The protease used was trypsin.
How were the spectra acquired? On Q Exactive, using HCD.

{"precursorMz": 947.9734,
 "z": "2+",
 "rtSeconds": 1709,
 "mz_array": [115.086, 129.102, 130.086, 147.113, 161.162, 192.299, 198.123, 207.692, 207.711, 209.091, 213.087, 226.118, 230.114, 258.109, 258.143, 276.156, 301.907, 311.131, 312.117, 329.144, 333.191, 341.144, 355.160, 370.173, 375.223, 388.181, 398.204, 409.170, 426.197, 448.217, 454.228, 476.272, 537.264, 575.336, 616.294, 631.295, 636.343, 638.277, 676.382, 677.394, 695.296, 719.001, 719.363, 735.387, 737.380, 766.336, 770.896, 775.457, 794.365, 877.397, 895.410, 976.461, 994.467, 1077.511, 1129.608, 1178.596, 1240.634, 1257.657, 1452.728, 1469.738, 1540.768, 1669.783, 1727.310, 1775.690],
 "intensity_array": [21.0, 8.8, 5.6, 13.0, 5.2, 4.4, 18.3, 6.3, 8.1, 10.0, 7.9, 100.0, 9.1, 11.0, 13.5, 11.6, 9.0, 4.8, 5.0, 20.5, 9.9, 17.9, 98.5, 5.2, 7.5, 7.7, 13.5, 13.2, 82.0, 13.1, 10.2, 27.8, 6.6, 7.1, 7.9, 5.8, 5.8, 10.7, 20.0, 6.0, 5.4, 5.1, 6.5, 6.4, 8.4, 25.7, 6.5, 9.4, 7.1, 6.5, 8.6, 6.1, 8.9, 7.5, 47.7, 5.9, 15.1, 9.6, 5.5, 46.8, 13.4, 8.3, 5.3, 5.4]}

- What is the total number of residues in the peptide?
  Residues: 17.

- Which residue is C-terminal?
  K, that is, lysine.

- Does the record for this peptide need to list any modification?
  Modifications to report: none.

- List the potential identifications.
  PQEAPDQPEQVTVTVEK
Estimated confidence: high

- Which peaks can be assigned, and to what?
  b_2: 226.118
b_3: 355.160
b_4: 426.197
y_10: 1129.608
y_13: 1469.738
y_4: 476.272
b_7: 766.336
int. QEA: 329.144
y_6: 676.382
a_2: 198.123
int. PDQ: 341.144
y_11-NH3: 1240.634
y_2-H2O: 258.143
a_4: 398.204
y_14: 1540.768
b_4-NH3: 409.170
y_1: 147.113
y_2: 276.156
int. QE: 258.109
b_6: 638.277
int. PEQV: 454.228
b_2-NH3: 209.091
y_11: 1257.657
y_7: 775.457
int. QE-CO: 230.114
y_1-H2O: 129.102
int. PD: 213.087
y_3: 375.223
y_5: 575.336
y_14++: 770.896
y_13++: 735.387
y_1-NH3: 130.086
y_13-NH3: 1452.728
int. PDQPEQ: 695.296

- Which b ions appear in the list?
  b2, b3, b4, b6 and b7.